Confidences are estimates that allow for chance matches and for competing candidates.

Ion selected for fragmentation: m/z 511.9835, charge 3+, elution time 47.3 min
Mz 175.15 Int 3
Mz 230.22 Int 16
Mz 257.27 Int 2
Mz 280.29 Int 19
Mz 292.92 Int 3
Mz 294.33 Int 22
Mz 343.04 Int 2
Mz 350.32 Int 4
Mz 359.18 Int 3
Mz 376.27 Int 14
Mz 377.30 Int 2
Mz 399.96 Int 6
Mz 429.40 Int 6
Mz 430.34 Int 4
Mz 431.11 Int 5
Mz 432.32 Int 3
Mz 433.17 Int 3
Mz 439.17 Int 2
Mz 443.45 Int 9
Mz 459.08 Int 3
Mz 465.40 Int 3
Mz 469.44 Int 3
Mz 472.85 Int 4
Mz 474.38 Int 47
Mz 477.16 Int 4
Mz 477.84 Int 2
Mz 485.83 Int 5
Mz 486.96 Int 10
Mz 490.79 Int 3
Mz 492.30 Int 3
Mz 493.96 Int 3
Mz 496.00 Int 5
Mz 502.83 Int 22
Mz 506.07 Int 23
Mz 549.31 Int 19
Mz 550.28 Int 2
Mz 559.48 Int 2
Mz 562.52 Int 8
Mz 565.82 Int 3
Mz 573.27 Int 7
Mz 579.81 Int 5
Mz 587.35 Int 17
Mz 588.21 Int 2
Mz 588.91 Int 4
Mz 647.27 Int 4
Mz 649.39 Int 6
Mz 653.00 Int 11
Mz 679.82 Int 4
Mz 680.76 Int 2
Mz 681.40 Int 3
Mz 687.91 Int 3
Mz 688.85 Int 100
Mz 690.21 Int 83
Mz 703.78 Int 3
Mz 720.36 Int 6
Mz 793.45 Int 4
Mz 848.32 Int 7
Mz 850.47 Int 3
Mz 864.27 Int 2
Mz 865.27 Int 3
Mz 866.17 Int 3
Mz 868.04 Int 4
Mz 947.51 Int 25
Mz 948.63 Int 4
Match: (tmt)-K(tmt)PGGSSWK(tmt) (confidence 0.99)
PTMs: a TMT 6/10/11-plex tag on the N-terminus, a TMT 6/10/11-plex tag on K1 and a TMT 6/10/11-plex tag on K8; Mass error: +0.2 ppm; Protein's organism: Mus musculus; Observed mass: 1532.929 Da; Residues whose order the peaks leave open: none
Peak annotations: 294.33 = b1^2+, 376.27 = y1, 377.30 = y1 isotope, 399.96 = b4^2+, 443.45 = b5^2+, 474.38 = y7^2+, 486.96 = b6^2+, 506.07 = precursor-18^3+, 559.48 = a1, 562.52 = y2, 579.81 = b7^2+, 587.35 = b1, 588.21 = b1 isotope, 649.39 = y3, 793.45 = y5, 850.47 = y6, 947.51 = y7, 948.63 = y7 isotope

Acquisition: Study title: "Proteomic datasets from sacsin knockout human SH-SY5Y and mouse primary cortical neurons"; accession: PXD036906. Organism of origin: Mus musculus. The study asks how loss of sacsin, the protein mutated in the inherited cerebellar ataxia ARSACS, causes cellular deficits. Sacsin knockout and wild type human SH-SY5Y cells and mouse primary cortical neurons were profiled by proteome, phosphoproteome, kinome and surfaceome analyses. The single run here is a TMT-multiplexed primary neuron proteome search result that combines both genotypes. The digesting enzyme was trypsin. Ions fragmented via CID. MS2 resolution: low (0.5 m/z tolerance).